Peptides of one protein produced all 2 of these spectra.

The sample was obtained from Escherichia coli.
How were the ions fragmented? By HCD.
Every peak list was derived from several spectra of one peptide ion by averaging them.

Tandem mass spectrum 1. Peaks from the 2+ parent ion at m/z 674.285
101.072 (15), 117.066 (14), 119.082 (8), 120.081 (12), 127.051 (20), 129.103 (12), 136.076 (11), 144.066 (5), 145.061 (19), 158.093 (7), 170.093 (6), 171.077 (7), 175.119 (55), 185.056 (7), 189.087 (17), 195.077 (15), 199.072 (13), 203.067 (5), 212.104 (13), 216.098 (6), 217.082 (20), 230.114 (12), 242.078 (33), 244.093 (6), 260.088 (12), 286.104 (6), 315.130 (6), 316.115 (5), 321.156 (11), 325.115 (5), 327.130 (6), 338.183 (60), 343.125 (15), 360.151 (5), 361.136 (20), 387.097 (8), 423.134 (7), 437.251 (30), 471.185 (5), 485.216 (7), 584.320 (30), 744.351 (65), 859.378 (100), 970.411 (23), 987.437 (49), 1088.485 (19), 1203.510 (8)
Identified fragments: 101.072 (immonium Q), 117.066 (a2), 120.081 (immonium F), 127.051 (b2-H2O), 136.076 (immonium Y), 145.061 (b2), 158.093 (y1-NH3), 175.119 (y1), 185.056 (internal SD-H2O), 189.087 (internal DT-CO), 199.072 (internal DT-H2O), 203.067 (internal SD), 212.104 (internal TQ-H2O), 216.098 (internal QD-CO), 217.082 (internal DT), 230.114 (internal TQ), 242.078 (b3-H2O), 244.093 (internal QD), 260.088 (b3), 321.156 (y2-NH3), 338.183 (y2), 343.125 (b4-H2O), 361.136 (b4), 423.134 (internal DC[Carbamidomethyl]F), 437.251 (y3), 471.185 (b5-H2O), 485.216 (y7-H2O(2+)), 584.320 (y4), 744.351 (y5), 859.378 (y6), 970.411 (y7-NH3), 987.437 (y7), 1088.485 (y8), 1203.510 (y9)
Matches:
- GSDTQDC[Carbamidomethyl]FVYR, 99%

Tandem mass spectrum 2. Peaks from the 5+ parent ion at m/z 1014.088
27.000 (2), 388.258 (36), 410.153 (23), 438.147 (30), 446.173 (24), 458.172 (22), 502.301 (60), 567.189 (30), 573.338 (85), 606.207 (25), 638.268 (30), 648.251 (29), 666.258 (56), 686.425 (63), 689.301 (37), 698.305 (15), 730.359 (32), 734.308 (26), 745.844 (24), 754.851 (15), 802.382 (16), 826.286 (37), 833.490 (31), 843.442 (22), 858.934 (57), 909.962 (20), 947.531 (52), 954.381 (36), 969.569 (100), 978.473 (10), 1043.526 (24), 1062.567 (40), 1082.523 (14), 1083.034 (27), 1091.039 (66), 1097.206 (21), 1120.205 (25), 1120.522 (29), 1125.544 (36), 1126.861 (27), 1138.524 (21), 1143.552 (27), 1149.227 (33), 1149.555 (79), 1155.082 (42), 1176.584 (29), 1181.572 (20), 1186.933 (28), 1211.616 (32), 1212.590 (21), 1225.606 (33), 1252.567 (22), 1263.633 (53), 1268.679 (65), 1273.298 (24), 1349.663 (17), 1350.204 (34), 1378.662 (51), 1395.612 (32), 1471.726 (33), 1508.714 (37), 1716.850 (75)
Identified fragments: 388.258 (y3), 410.153 (a4), 438.147 (b4), 446.173 (internal GC[Carbamidomethyl]EV), 502.301 (y4), 567.189 (b5), 573.338 (y5), 638.268 (a6), 648.251 (b6-H2O), 666.258 (b6), 686.425 (y6), 689.301 (b13-H2O(2+)), 698.305 (b13(2+)), 745.844 (b14-H2O(2+)), 754.851 (b14(2+)), 802.382 (b15-H2O(2+)), 826.286 (b7), 833.490 (y7), 858.934 (y15(2+)), 947.531 (y8), 954.381 (b8), 1062.567 (y9), 1082.523 (y19-NH3(2+)), 1083.034 (y19-NH3(2+)+i), 1091.039 (y19(2+)), 1120.522 (b20(2+)), 1125.544 (y28(3+)), 1149.227 (y29(3+)), 1149.555 (y29(3+)+i), 1155.082 (y20(2+)), 1176.584 (y10), 1186.933 (y30(3+)), 1211.616 (y21(2+)), 1263.633 (y11), 1378.662 (y12), 1395.612 (b13), 1508.714 (b14), 1716.850 (y15)
Matches:
- GYGC[Carbamidomethyl]EVC[Carbamidomethyl]KPTVGSLLASC[Carbamidomethyl]WNEYILKPEHTPLQDSNDNFLANIQK, 99%

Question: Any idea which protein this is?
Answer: Nitrite reductase (NADH) large subunit (nirB, P08201).

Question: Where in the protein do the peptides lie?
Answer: GSDTQDCFVYR (120-130), GYGCEVCKPTVGSLLASCWNEYILKPEHTPLQDSNDNFLANIQK (518-561).

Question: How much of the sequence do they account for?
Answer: That is 55 of 847 residues, so 6%.